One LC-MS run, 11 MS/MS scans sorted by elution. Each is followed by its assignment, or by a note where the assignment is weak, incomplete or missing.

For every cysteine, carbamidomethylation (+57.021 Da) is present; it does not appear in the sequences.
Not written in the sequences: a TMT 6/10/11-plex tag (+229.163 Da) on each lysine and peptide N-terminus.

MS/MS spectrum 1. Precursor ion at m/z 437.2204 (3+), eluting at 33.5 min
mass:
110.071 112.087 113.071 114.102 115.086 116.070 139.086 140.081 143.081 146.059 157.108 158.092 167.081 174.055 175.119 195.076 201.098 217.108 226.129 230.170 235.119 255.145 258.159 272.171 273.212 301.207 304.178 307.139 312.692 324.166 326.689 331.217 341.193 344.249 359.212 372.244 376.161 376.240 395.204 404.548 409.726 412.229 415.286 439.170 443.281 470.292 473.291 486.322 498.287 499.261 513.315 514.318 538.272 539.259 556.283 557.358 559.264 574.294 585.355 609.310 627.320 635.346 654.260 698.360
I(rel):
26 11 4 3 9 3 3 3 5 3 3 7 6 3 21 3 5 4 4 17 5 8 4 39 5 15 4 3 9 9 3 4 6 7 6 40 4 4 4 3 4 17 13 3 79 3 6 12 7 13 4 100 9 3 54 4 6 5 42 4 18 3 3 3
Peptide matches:
1. AAAAAAGSGT(ph)PR - 95%
Calculated monoisotopic mass: 1308.6390 Da | Share of listed intensity explained: 74% | From protein: DNA polymerase epsilon subunit 4 (POLE4, Q9NR33)
Matched peaks: y1+ +R = 175.119; y2+ +P = 272.171; y6+ = 654.260; b1+ +A = 301.207; b2+ +A = 372.244; b3+ +A = 443.281; b4+ +A = 514.318; b5+ +A = 585.355; y1-H2O+ = 157.108; y1-NH3+ = 158.092; y2-NH3+ = 255.145; y4-H3PO4+ = 412.229; y5-H3PO4+ = 499.261; y6-H3PO4+ = 556.283; y7-H3PO4+ = 627.320; y8-H3PO4+ = 698.360; a1+ = 273.212; a2+ = 344.249; a3+ = 415.286; a4+ = 486.322; a5+ = 557.358; int AA-CO = 115.086; int AA = 143.081; immonium R-NH3 = 112.087; whole tag = 230.170

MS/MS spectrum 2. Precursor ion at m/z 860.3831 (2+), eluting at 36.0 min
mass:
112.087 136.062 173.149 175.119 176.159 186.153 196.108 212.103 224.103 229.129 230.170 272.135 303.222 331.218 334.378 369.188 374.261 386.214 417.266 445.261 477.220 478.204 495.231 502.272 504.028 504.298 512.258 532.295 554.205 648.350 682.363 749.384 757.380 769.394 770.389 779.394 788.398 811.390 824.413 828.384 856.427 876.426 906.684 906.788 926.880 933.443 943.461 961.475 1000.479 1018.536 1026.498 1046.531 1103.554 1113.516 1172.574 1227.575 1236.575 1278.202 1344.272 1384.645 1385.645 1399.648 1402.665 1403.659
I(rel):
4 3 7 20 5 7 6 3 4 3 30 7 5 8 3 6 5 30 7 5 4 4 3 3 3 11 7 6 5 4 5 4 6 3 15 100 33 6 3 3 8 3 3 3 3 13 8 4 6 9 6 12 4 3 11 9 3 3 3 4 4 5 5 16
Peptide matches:
1. TNSM(ox)SSSGLGS(ph)PNR - 99%
Calculated monoisotopic mass: 1718.7498 Da | Share of listed intensity explained: 40% | From protein: CCR4-NOT transcription complex subunit 2 (CNOT2, Q9NZN8)
Matched peaks: y1+ +R = 175.119; y3+ +PN = 386.214; b1+ +T = 331.218; b2+ +N = 445.261; b3+ +S = 532.295; y2-NH3+ = 272.135; y3-NH3+ = 369.188; y5-H3PO4+ = 512.258; y7-H3PO4+ = 682.363; y8-H3PO4+ = 769.394; y9-H3PO4+ = 856.427; y10-H3PO4+ = 943.461; b7-CH4SO+ = 876.426; b8-CH4SO+ = 933.443; b9-CH4SO+ = 1046.531; b10-CH4SO+ = 1103.554; b11-H3PO4+ = 1236.575; a1+ = 303.222; a2+ = 417.266; a3+ = 504.298; p-H3PO4++ = 811.390; p-CH4SO++ = 828.384; immonium R-NH3 = 112.087; whole tag = 230.170

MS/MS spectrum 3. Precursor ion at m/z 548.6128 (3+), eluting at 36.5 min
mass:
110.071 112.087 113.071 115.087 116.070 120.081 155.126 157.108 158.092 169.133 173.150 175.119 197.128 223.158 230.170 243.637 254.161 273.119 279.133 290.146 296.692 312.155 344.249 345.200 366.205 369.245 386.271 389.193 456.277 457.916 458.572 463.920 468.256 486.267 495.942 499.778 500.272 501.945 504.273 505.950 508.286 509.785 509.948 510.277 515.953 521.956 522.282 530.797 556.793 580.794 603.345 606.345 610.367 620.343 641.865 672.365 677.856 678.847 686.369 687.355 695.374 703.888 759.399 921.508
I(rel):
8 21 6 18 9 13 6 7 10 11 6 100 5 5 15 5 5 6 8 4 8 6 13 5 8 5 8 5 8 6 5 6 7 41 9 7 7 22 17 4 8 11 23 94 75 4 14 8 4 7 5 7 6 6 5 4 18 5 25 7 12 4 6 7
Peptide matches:
1. RSFS(ph)SQRPVDR - 75%
2. RSFSS(ph)QRPVDR - 15%
3. RS(ph)FSSQRPVDR - 5%
The peaks do not settle the modification site.
From protein: Protein PRRC2C (PRRC2C, Q9Y520)
Matched peaks under the best match: y1+ +R = 175.119; y2+ +D = 290.146; y4+ +PV = 486.267; y4++ = 243.637; b1+ +R = 386.271; y1-H2O+ = 157.108; y1-NH3+ = 158.092; y2-NH3+ = 273.119; y4-H2O+ = 468.256; y10-H3PO4++ = 580.794; b2-NH3+ = 456.277; b3-NH3+ = 603.345; b4-H3PO4++ = 345.200; b7-H3PO4++ = 530.797; b10-H3PO4++ = 686.369; p-H3PO4+++ = 515.953; int PV-CO = 169.133; int PV = 197.128; int RP = 254.161; int PVD = 312.155; immonium R-NH3 = 112.087; immonium F = 120.081; whole tag = 230.170

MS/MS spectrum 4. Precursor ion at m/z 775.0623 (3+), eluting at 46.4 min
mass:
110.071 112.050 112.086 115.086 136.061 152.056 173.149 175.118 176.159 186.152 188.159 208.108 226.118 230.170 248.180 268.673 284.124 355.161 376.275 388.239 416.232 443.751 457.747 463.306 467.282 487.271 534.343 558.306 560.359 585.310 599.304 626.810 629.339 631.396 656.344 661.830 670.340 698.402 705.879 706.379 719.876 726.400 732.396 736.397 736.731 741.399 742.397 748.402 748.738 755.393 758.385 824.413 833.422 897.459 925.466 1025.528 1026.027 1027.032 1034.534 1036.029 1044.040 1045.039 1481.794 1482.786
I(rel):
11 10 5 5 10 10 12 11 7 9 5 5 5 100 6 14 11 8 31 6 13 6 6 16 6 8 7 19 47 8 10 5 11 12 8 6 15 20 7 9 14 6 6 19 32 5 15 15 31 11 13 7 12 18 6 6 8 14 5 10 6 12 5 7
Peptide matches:
1. GEAAAERPGEAAVASS(ph)PSK - 85%
2. GEAAAERPGEAAVAS(ph)SPSK - 15%
The peaks do not settle the modification site.
Calculated monoisotopic mass: 2322.1622 Da | Share of listed intensity explained: 50% | From protein: Myristoylated alanine-rich C-kinase substrate (MARCKS, P29966)
Matched peaks under the best match: y1+ +K = 376.275; y2+ +S = 463.306; y3+ +P = 560.359; b2+ +GE = 416.232; b3+ +A = 487.271; b4+ +A = 558.306; b5+ +A = 629.339; b6+ +E = 758.385; b7++ +R = 457.747; b10++ +PGE = 599.304; b12++ +AA = 670.340; b13++ +V = 719.876; b14++ +A = 755.393; b7-NH3+ = 897.459; b12-NH3++ = 661.830; b16-H3PO4++ = 833.422; b18-H3PO4++ = 925.466; a2+ = 388.239; p-H3PO4+++ = 742.397; int PGE = 284.124; int PGEA = 355.161; immonium R-NH3 = 112.086; whole tag = 230.170

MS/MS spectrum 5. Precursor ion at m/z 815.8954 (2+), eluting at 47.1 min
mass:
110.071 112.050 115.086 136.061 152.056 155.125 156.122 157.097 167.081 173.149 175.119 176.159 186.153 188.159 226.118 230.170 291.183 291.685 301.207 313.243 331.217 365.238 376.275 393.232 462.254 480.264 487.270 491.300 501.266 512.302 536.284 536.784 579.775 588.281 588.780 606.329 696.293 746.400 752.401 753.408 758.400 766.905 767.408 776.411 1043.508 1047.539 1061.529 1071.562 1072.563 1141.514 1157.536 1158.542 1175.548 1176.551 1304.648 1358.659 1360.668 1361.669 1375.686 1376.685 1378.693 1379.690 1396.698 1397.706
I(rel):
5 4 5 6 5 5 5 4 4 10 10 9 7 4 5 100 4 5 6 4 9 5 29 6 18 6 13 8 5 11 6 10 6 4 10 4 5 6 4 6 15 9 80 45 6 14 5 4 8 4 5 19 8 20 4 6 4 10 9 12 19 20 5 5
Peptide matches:
1. YS(ph)PPRDDDK - 90%
Calculated monoisotopic mass: 1629.7805 Da | Share of listed intensity explained: 27% | From protein: E3 ubiquitin-protein ligase TRIP12 (TRIP12, Q14669)
Matched peaks: y1+ +K = 376.275; y2+ +D = 491.300; y3+ +D = 606.329; y7+ = 1071.562; y7++ = 536.284; b1+ +Y = 393.232; b2-H3PO4+ = 462.254; b8-H3PO4+ = 1157.536; a1+ = 365.238; p-H3PO4++ = 766.905; whole tag = 230.170

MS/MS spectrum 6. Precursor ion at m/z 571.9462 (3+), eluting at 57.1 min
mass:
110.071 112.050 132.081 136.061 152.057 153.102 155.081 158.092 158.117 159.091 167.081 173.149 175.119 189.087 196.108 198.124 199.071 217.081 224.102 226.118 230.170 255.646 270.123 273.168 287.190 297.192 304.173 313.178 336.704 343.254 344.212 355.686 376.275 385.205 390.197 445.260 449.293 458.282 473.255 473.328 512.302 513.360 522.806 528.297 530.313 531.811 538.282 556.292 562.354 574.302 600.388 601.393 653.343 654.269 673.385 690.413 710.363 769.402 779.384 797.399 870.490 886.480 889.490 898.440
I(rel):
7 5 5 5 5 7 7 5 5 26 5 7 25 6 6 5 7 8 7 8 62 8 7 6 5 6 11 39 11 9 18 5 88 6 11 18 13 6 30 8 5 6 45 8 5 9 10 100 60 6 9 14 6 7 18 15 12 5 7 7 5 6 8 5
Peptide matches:
1. GGET(ph)PGSEQWK - 98%
Calculated monoisotopic mass: 1712.8177 Da | Share of listed intensity explained: 56% | From protein: C-Jun-amino-terminal kinase-interacting protein 4 (SPAG9, O60271)
Matched peaks: y1+ +K = 376.275; y2+ +W = 562.354; y3+ +Q = 690.413; b1+ +G = 287.190; b2+ +G = 344.212; b3+ +E = 473.255; b4+ +T(ph) = 654.269; y2-NH3++ = 273.168; y3-NH3+ = 673.385; b4-H3PO4+ = 556.292; b5-H3PO4+ = 653.343; b6-H3PO4+ = 710.363; b7-H3PO4+ = 797.399; a3+ = 445.260; int PG = 155.081; int SE-CO = 189.087; int SE-H2O = 199.071; int SE = 217.081; immonium W = 159.091; whole tag = 230.170

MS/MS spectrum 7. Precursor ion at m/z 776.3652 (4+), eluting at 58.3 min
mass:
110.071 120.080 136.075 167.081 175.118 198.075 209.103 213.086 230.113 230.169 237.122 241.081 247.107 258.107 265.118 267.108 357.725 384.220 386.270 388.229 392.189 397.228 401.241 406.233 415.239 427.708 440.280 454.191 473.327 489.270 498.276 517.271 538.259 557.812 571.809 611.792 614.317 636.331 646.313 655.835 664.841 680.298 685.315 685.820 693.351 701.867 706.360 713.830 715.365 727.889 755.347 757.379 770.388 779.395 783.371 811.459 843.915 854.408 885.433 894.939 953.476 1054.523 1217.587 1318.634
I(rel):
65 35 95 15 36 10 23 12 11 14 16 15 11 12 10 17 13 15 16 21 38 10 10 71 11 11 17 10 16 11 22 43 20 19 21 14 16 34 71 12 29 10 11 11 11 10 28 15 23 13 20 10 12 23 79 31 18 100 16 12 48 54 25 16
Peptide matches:
1. RAPSTS(ph)PSFEGTQETYTVAHEENVR - 65%
2. RAPST(ph)SPSFEGTQETYTVAHEENVR - 15%
3. RAPS(ph)TSPSFEGTQETYTVAHEENVR - 15%
The peaks do not settle the modification site.
From protein: MAPK regulated corepressor interacting protein 2 (MCRIP2, Q9BUT9)
Matched peaks under the best match: y1+ +R = 175.118; y3+ +NV = 388.229; y4+ +E = 517.271; y5+ +E = 646.313; y6+ +H = 783.371; y6++ = 392.189; y7+ +A = 854.408; y7++ = 427.708; y8+ +V = 953.476; y9+ +T = 1054.523; y10+ +Y = 1217.587; y11+ +T = 1318.634; b1+ +R = 386.270; b10++ = 685.315; b11++ +G = 713.830; b2-NH3+ = 440.280; b6-H3PO4+ = 811.459; b6-H3PO4++ = 406.233; b8-H3PO4++ = 498.276; b8-H2O++ = 538.259; b9-H3PO4++ = 571.809; b9-H2O++ = 611.792; b10-H3PO4++ = 636.331; b11-H3PO4++ = 664.841; b12-H3PO4++ = 715.365; b12-H2O++ = 755.347; b13-H3PO4++ = 779.395; b14-H3PO4++ = 843.915; int AH = 209.103; int TQ = 230.113; int TY-CO = 237.122; int TY-H2O = 247.107; int QE = 258.107; int TY = 265.118; int HE = 267.108; immonium H = 110.071; immonium F = 120.080; immonium Y = 136.075; whole tag = 230.169; b10++ M+1 = 685.820

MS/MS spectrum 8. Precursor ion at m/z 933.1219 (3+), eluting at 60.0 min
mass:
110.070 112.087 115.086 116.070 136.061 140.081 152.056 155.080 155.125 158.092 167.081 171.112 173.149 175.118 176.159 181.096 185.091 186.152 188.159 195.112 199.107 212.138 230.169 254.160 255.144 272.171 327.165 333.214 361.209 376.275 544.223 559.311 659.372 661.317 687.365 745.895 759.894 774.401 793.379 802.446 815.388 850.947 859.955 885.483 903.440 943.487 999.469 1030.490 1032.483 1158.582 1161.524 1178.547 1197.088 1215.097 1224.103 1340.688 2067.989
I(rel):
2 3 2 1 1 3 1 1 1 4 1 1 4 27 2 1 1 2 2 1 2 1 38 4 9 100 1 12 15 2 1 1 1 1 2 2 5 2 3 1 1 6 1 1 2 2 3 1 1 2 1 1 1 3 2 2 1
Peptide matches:
1. MPTQSEEEKLS(ph)PSPTTEDPR - 98%
Calculated monoisotopic mass: 2796.3295 Da | Share of listed intensity explained: 82% | From protein: Metastasis-associated protein MTA3 (MTA3, Q9BTC8)
Matched peaks: y1+ +R = 175.118; y2+ +P = 272.171; y7+ = 815.388; y9+ +PS = 999.469; b1+ +M = 361.209; b3+ +PT = 559.311; b4+ +Q = 687.365; b5+ +S = 774.401; b6+ +E = 903.440; b7+ +E = 1032.483; b8+ +E = 1161.524; b9++ +K = 759.894; y1-NH3+ = 158.092; y2-H2O+ = 254.160; y2-NH3+ = 255.144; b11-H3PO4++ = 850.947; a1+ = 333.214; a4+ = 659.372; int PS-H2O = 167.081; int PT-CO = 171.112; int PT-H2O = 181.096; int PS = 185.091; int PT = 199.107; int PTQ = 327.165; int PTTED = 544.223; immonium R-NH3 = 112.087; whole tag = 230.169

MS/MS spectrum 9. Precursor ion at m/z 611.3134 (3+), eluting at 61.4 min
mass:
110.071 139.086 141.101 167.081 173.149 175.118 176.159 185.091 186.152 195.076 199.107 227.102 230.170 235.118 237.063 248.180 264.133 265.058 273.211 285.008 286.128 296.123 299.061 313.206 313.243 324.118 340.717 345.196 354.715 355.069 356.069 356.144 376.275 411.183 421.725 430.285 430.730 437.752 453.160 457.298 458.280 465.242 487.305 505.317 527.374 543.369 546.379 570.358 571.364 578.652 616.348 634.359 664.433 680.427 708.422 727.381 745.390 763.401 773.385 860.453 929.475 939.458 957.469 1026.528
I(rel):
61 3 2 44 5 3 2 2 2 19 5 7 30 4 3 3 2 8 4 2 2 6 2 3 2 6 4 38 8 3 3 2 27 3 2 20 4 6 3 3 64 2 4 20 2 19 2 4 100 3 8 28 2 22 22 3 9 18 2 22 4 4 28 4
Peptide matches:
1. DLLHPS(ph)PEEEK - 99%
Calculated monoisotopic mass: 1830.9170 Da | Share of listed intensity explained: 76% | From protein: Small ribosomal subunit protein eS27 (RPS27, P42677)
Matched peaks: y1+ +K = 376.275; y2+ +E = 505.317; y3+ +E = 634.359; y4+ +E = 763.401; y5+ +P = 860.453; y5++ = 430.730; b1+ +D = 345.196; b2+ +L = 458.280; b3+ +L = 571.364; b4+ +H = 708.422; b4++ = 354.715; y2-H2O+ = 487.305; y3-H2O+ = 616.348; y4-H2O+ = 745.390; y5-H2O++ = 421.725; y6-H3PO4+ = 929.475; y6-H3PO4++ = 465.242; y7-H3PO4+ = 1026.528; b6-H3PO4++ = 437.752; a2+ = 430.285; a3+ = 543.369; a4+ = 680.427; p-H3PO4+++ = 578.652; int PE-CO = 199.107; int PE = 227.102; int HP = 235.118; int PS(ph)-CO = 237.063; int PS(ph) = 265.058; int PEE = 356.144; immonium H = 110.071; whole tag = 230.170

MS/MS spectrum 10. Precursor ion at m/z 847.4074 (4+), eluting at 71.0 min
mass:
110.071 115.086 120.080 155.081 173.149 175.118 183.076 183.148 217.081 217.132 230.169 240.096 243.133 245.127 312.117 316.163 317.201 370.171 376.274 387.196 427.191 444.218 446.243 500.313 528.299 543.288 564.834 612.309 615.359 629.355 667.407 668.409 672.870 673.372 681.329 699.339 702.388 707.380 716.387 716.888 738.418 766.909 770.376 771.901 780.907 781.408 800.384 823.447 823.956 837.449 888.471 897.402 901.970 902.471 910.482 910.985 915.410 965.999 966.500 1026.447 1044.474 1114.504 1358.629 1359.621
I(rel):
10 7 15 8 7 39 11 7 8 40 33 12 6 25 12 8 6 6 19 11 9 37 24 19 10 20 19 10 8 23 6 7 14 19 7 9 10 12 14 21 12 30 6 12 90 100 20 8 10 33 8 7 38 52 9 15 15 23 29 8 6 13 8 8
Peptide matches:
1. SEPVKEESSELEQPFAQDTSS(ph)VGPDR - 80%
2. SEPVKEESSELEQPFAQDTS(ph)SVGPDR - 15%
The peaks do not settle the modification site.
Matched peaks under the best match: y1+ +R = 175.118; y3+ +PD = 387.196; y4+ +G = 444.218; b1+ +S = 317.201; b2+ +E = 446.243; b5++ +PVK = 500.313; b6++ +E = 564.834; b7++ +E = 629.355; b8++ +S = 672.870; b9++ +S = 716.387; b10++ +E = 780.907; b11++ +L = 837.449; b12++ +E = 901.970; b13++ +Q = 965.999; y3-NH3+ = 370.171; y4-NH3+ = 427.191; y6-H3PO4+ = 612.309; y7-H3PO4+ = 699.339; y8-H3PO4+ = 800.384; y9-H3PO4+ = 915.410; y11-H3PO4+ = 1114.504; y13-H3PO4+ = 1358.629; b9-H2O++ = 707.380; b10-H2O++ = 771.901; int GP = 155.081; int ES = 217.081; int PF-CO = 217.132; int EL = 243.133; int PF = 245.127; int PFA = 316.163; immonium F = 120.080; whole tag = 230.169; b8++ M+1 = 673.372; b9++ M+1 = 716.888; b10++ M+1 = 781.408; b12++ M+1 = 902.471; b13++ M+1 = 966.500; y13-H3PO4+ M+1 = 1359.621

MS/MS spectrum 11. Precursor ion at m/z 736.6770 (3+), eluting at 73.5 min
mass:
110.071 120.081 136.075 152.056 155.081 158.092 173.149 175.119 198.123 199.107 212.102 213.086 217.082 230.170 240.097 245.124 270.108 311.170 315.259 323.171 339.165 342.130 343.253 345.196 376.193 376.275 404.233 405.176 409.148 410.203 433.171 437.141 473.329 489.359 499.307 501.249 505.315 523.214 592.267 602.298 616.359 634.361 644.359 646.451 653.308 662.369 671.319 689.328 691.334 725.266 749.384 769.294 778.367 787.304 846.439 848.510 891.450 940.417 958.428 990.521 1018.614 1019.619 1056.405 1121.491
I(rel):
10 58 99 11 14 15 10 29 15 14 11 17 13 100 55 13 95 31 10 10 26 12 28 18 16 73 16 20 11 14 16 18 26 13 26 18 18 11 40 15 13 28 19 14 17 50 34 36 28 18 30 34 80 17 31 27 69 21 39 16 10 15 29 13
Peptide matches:
1. ISS(ph)YPEDNFPDEEK - 75%
2. IS(ph)SYPEDNFPDEEK - 20%
The peaks do not settle the modification site.
From protein: Mitogen-activated protein kinase kinase kinase kinase 5 (MAP4K5, Q9Y4K4)
Matched peaks under the best match: y1+ +K = 376.275; y2+ +E = 505.315; y3+ +E = 634.361; y4+ +D = 749.384; y5+ +P = 846.439; b1+ +I = 343.253; b3-H3PO4+ = 499.307; b4-H3PO4+ = 662.369; a1+ = 315.259; int PED = 342.130; immonium F = 120.081; immonium Y = 136.075; whole tag = 230.170

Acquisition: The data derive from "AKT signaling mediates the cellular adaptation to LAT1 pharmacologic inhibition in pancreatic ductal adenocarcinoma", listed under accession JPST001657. This sample is of Homo sapiens origin. enzyme=trypsin. The measurements were made on Q Exactive.